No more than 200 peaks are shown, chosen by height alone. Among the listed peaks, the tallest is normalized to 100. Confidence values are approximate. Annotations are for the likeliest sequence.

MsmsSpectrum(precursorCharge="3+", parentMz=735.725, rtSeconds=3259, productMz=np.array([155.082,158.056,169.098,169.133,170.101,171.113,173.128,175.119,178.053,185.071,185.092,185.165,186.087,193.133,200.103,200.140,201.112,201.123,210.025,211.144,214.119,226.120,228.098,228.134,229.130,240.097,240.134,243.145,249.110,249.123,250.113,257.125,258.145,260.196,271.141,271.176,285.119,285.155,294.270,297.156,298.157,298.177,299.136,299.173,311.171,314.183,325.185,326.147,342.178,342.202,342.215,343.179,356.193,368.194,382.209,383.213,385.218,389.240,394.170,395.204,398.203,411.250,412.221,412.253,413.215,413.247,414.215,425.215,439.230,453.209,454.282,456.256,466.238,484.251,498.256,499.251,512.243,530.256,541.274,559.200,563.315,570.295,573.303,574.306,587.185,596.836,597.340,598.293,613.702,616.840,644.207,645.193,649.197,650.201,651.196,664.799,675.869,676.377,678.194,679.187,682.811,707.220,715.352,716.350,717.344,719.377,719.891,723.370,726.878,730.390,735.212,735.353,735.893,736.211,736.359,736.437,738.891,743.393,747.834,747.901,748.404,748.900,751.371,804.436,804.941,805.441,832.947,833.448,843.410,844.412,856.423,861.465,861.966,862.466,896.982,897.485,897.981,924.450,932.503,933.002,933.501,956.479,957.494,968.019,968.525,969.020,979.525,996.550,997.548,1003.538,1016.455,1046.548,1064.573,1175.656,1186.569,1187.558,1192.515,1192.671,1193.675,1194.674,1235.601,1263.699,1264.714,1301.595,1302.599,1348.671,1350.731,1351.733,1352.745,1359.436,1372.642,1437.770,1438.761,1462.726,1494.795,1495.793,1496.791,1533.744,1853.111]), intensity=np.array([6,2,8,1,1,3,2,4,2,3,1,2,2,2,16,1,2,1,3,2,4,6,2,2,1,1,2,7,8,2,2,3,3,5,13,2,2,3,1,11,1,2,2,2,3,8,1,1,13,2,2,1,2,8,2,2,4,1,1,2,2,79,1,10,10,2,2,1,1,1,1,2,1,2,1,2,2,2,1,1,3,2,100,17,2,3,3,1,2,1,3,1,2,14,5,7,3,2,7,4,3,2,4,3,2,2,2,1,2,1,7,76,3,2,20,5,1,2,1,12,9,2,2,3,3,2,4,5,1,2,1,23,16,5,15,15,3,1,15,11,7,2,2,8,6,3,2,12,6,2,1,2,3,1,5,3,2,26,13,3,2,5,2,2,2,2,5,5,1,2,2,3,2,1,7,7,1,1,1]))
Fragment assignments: 260.196 [y2 +LK], 389.240 [y3 +E], 743.393 [y6 +PQE], 996.550 [y8 +PR], 1192.671 [y10 +PV], 596.836 [y10²⁺], 1263.699 [y11 +A], 1350.731 [y12 +S], 675.869 [y12²⁺], 1437.770 [y13 +S], 1494.795 [y14 +G], 747.901 [y14²⁺], 804.436 [y15²⁺ +I], 832.947 [y16²⁺ +G], 861.465 [y17²⁺ +G], 896.982 [y18²⁺ +A], 932.503 [y19²⁺ +A], 968.019 [y20²⁺ +A], 1003.538 [y21²⁺ +A], 200.103 [b3 +AGA], 271.141 [b4 +A], 342.178 [b5 +A], 413.215 [b6 +A], 484.251 [b7 +A], 541.274 [b8 +G], 598.293 [b9 +G], 979.525 [y8-NH3], 1175.656 [y10-NH3], 738.891 [y14-H2O²⁺], 395.204 [b6-H2O], 466.238 [b7-H2O], 924.450 [b13-H2O], 723.370 [b18-NH3²⁺], 243.145 [a4], 314.183 [a5], 385.218 [a6], 456.256 [a7], 186.087 [int(AGG)], 214.119 [int(AAA)], 228.134 [int(GGI)], 240.134 [int(IGS-H2O)], 257.125 [int(AAGG)], 258.145 [int(IGS)], 285.155 [int(AAAA)], 299.173 [int(AGGI)], 343.179 [b5 iso1], 414.215 [b6 iso1], 597.340 [y10²⁺ iso1], 676.377 [y12²⁺ iso1], 748.404 [y14²⁺ iso1], 748.900 [y14²⁺ iso2], 804.941 [y15²⁺ iso1], 805.441 [y15²⁺ iso2], 833.448 [y16²⁺ iso1], 861.966 [y17²⁺ iso1], 862.466 [y17²⁺ iso2], 897.485 [y18²⁺ iso1], 897.981 [y18²⁺ iso2], 933.002 [y19²⁺ iso1], 933.501 [y19²⁺ iso2], 968.525 [y20²⁺ iso1], 969.020 [y20²⁺ iso2], 997.548 [y8 iso1], 1193.675 [y10 iso1], 1194.674 [y10 iso2], 1264.714 [y11 iso1], 1351.733 [y12 iso1], 1352.745 [y12 iso2], 1438.761 [y13 iso1], 1495.793 [y14 iso1], 1496.791 [y14 iso2]
Peptide: AGAAAAAGGIGSSAPVPRPQEELK
Certainty: almost certain
Chemical formula: C94H157N29O32; Matched intensity: 41%; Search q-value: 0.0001; From protein: peptidyl-tRNA hydrolase (CHLRE_17g747297v5, A0A2K3CS54); Position in protein: 53-76; Precursor neutral mass: 2204.153 Da

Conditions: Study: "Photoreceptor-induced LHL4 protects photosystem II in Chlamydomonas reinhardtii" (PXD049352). Sample source (organism): Chlamydomonas reinhardtii. Digest: trypsin. Spectra from Orbitrap Exploris 480.